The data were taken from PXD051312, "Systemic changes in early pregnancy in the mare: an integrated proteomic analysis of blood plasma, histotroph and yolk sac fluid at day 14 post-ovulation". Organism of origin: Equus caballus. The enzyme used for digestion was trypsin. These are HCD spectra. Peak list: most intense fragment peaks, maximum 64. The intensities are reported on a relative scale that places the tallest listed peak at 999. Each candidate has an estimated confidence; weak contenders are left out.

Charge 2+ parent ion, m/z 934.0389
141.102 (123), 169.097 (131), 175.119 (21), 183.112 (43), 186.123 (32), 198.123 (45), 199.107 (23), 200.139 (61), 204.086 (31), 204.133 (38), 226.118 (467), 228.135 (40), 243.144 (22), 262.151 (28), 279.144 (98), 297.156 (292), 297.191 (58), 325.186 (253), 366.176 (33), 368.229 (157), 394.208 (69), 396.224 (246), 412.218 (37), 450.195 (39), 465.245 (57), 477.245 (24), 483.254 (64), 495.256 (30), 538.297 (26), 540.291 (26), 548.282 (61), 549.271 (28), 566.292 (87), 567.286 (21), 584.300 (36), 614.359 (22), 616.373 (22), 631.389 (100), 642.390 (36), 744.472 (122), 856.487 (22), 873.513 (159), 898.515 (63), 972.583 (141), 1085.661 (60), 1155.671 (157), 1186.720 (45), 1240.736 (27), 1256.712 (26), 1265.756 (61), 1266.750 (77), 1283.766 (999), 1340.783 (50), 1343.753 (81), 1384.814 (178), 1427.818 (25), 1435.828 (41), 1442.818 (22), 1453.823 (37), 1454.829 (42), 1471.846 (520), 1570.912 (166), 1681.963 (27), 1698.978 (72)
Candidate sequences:
1. APQVSTPTLVEIGRTLGK - secure, 99%
Modified residues: none
Calculated monoisotopic mass: 1866.0575 Da
Matched intensity: 84%
Protein: Albumin (ALB, P35747)
Fragment matches:
141.102 123 a(2)
169.097 131 b(2)
175.119 21 ?
183.112 43 ?
186.123 32 y(2)-H2O
198.123 45 internal PQ-CO
199.107 23 internal TP
200.139 61 internal QV-CO
204.086 31 ?
204.133 38 y(2)
226.118 467 internal PQ
228.135 40 internal QV
243.144 22 ?
262.151 28 ?
279.144 98 b(3)-H2O
297.156 292 b(3)
297.191 58 ?
325.186 253 internal PQV
366.176 33 ?
368.229 157 a(4)
394.208 69 ?
396.224 246 b(4)
412.218 37 internal PQVS
450.195 39 ?
465.245 57 b(5)-H2O
477.245 24 ?
483.254 64 b(5)
495.256 30 ?
538.297 26 ?
540.291 26 ?
548.282 61 ?
549.271 28 ?
566.292 87 b(6)-H2O
567.286 21 ?
584.300 36 b(6)
614.359 22 y(6)-NH3
616.373 22 ?
631.389 100 y(6)
642.390 36 y(12)++
744.472 122 y(7)
856.487 22 y(8)-NH3
873.513 159 y(8)
898.515 63 y(17)++
972.583 141 y(9)
1085.661 60 y(10)
1155.671 157 ?
1186.720 45 y(11)
1240.736 27 ?
1256.712 26 ?
1265.756 61 y(12)-H2O
1266.750 77 y(12)-NH3
1283.766 999 y(12)
1340.783 50 ?
1343.753 81 ?
1384.814 178 y(13)
1427.818 25 ?
1435.828 41 ?
1442.818 22 ?
1453.823 37 y(14)-H2O
1454.829 42 y(14)-NH3
1471.846 520 y(14)
1570.912 166 y(15)
1681.963 27 y(16)-NH3
1698.978 72 y(16)